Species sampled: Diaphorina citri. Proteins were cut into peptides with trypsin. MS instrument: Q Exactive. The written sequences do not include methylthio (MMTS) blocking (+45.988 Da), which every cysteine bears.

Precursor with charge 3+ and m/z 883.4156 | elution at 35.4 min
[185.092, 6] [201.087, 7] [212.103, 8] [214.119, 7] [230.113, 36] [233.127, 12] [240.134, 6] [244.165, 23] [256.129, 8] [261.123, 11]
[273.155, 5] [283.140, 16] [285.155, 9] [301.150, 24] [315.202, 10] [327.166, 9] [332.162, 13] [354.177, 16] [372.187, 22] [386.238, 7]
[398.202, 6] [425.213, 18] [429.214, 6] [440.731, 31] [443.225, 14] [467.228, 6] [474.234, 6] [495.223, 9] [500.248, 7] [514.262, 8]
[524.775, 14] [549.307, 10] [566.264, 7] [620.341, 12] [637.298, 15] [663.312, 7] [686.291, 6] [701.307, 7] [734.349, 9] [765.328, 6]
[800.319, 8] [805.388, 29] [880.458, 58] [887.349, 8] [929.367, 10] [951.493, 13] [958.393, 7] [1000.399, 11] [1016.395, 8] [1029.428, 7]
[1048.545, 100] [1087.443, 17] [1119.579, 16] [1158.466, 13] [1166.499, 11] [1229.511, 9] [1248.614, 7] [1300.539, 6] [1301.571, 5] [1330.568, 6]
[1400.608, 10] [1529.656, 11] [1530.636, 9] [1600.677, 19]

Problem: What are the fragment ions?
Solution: 244.165 is y2, 315.202 is y3, 386.238 is y4, 549.307 is y5, 620.341 is y6, 880.458 is y8, 440.731 is y8²⁺, 951.493 is y9, 1048.545 is y10, 524.775 is y10²⁺, 1119.579 is y11, 1248.614 is y12, 230.113 is b3, 301.150 is b4, 372.187 is b5, 443.225 is b6, 514.262 is b7, 1166.499 is b13, 1400.608 is b15, 1529.656 is b16, 765.328 is b16²⁺, 1600.677 is b17, 212.103 is b3-H2O, 283.140 is b4-H2O, 354.177 is b5-H2O, 425.213 is b6-H2O, 273.155 is a4, 185.092 is int SP, 201.087 is int AE, 214.119 is int AAA, 233.127 is int PY-CO, 240.134 is int APA, 256.129 is int ASP, 261.123 is int PY, 285.155 is int AAAA, 327.166 is int AASP, 332.162 is int APY, 429.214 is int PAPY, 495.223 is int PYAY, 500.248 is int PAPYA, 566.264 is int PYAYA, 637.298 is int PYAYAA, 663.312 is int PAPYAY

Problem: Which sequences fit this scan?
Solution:
  SAAAAAASPDHESYAEAPAPYAYAAPK (very high)

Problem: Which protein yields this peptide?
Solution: Pupal cuticle protein-like (LOC103514032, A0A1S4EH50), residues 390 to 416.

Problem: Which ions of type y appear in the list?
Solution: y2, y3, y4, y5, y6, y8, y9, y10, y11 and y12.

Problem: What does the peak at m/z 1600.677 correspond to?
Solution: Peak at m/z 1600.677, assigned b17: the first 17 residues (SAAAAAASPDHESYAEA), charge 1+.

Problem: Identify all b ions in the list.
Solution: b3, b4, b5, b6, b7, b13, b15, b16 and b17.